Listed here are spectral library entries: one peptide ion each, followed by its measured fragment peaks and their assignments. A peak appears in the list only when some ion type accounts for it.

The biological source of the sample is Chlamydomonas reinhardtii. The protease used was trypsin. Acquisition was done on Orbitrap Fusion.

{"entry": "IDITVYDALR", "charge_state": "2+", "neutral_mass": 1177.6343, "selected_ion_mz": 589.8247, "ions": [[837.446,100,"y7"],[637.330,79,"y5"],[736.398,52,"y6"],[229.118,49,"b2"],[950.532,47,"y8"],[1065.556,38,"y9"],[359.240,31,"y3"],[201.123,27,"a2"],[474.267,20,"y4"],[342.203,19,"b3"],[175.119,14,"y1"],[312.155,13,"internal DIT-H2O"],[330.166,13,"internal DIT"]]}
Confidence: 99%